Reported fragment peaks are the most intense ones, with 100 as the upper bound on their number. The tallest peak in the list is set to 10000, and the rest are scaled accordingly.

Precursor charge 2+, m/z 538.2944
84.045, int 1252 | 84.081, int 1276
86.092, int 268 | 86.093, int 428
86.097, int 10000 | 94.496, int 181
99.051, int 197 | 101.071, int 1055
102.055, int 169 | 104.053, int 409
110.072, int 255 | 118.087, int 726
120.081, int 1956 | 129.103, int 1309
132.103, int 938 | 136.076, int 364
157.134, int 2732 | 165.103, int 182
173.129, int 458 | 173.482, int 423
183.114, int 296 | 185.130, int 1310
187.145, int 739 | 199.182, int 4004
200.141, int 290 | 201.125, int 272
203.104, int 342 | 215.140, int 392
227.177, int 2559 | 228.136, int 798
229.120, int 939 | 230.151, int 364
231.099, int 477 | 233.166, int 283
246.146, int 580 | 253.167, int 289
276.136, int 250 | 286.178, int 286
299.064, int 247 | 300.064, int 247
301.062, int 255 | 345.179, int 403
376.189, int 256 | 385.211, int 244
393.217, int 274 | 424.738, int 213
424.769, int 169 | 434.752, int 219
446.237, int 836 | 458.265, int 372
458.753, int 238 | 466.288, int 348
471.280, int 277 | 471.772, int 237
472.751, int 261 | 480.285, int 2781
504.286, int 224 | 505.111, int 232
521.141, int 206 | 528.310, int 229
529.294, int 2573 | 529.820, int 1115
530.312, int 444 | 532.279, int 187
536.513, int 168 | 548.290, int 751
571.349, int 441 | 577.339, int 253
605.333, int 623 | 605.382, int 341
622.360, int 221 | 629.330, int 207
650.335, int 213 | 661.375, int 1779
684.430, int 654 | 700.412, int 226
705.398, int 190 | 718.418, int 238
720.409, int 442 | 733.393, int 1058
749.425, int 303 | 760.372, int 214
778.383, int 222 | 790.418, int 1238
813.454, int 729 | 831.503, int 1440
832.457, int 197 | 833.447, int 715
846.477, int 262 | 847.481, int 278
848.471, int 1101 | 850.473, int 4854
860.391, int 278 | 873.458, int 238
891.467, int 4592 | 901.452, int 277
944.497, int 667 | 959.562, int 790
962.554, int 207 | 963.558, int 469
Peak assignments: y1 132.103, y4 548.290, y5 661.375, y6 790.418, y7 891.467, y7²⁺ 446.237, b2 185.130, b3 286.178, b5 528.310, b7 813.454, b8 944.497, b8²⁺ 472.751, y7-H2O 873.458, a2 157.134, precursor-H2O²⁺ 529.294, immonium E-H2O 84.045, immonium L/I 86.097, immonium E 102.055, immonium M 104.053
Match: ALTELREML, 99%
Mods: none
Formula: C46H82N12O15S
Calculated mass: 1074.5743 Da
Precursor error: -0.1 ppm
Explained intensity: 39%
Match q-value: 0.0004
Precursor neutral mass: 1074.574 Da
Order not shown by the fragments: A1-L2, R6-E7
Another precursor seems to contribute: IITKDLFQV, 2+, precursor 538.82. Ions: y1 118.087, b2 227.177, y2 246.146, y3 393.217, b5 571.349, b6 684.430, y6 749.425, b7 831.503, y7 850.473, b8 959.562, y8 963.558

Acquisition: The sample material stems from Homo sapiens. The sample: run type: fraction series; strain: SK-N-MC expressing HLA-A*02:01; material: cells; health: Ewing sarcoma; treatment: interferon gamma; dose: 100 IU/mL; time: 24 h; extract: HLA class I peptides (bb7.2 immunoprecipitation); fraction: 7. Protease treatment was omitted before the peptides were measured. The measurements used Orbitrap Fusion as the mass spectrometer and HCD for fragmentation.